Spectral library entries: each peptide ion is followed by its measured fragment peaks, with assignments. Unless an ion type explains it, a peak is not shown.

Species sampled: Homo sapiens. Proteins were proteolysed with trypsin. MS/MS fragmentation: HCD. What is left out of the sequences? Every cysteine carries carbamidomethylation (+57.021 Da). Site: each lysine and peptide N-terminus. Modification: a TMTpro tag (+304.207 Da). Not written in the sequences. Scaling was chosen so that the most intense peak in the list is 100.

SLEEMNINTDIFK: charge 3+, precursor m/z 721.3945
763.416 | 100 <b4>; 598.389 | 93 <y2>; 451.321 | 58 <y1>; 1009.501 | 53 <b6 M+1>; 1008.498 | 49 <b6>; 634.374 | 39 <b3>;
894.456 | 33 <b5>; 711.473 | 20 <y3>; 505.332 | 19 <b2>; 216.098 | 18 <internal-NT>; 826.500 | 15 <y4>; 392.248 | 13 <b1>;
246.090 | 11 <internal-MN>; 228.134 | 10 <internal-NI>; 305.216 | 9 <cleaved tag>; 1122.586 | 8 <b7 M+1>; 1121.583 | 8 <b7>; 735.421 | 8 <a4>;
120.081 | 8 <immonium F>; 200.139 | 8 <internal-NI-CO>; 981.506 | 8 <a6 M+1>; 313.114 | 7 <internal-NTD-H2O>; 980.503 | 7 <a6>; 927.549 | 7 <y5>;
331.125 | 7 <internal-NTD>; 199.071 | 5 <internal-TD-H2O>; 198.087 | 5 <internal-NT-H2O>; 866.458 | 5 <a5>; 1041.590 | 5 <y6>; 606.378 | 5 <a3>;
745.405 | 5 <b4-H2O>; 991.483 | 4 <b6-H2O M+1>; 217.082 | 3 <internal-TD>; 487.322 | 3 <b2-H2O>; 990.487 | 3 <b6-H2O>; 188.103 | 3 <internal-NT-CO>;
1023.574 | 3 <y6-H2O>; 477.334 | 3 <a2>
Certainty: 99%

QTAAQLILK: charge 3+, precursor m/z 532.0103
433.274 | 100 <b1>; 804.452 | 73 <b5>; 564.403 | 63 <y2>; 451.320 | 57 <y1>; 605.356 | 43 <b3>; 676.393 | 34 <b4>;
534.320 | 26 <b2>; 677.487 | 17 <y3>; 917.538 | 13 <b6>; 200.103 | 12 <internal-AQ>; 776.460 | 11 <a5>; 405.279 | 11 <a1>;
305.216 | 8 <cleaved tag>; 516.311 | 7 <b2-H2O>; 577.363 | 5 <a3>; 790.573 | 5 <y4>; 587.349 | 4 <b3-H2O>; 282.706 | 3 <y2++>;
658.379 | 3 <b4-H2O>
Certainty: 99%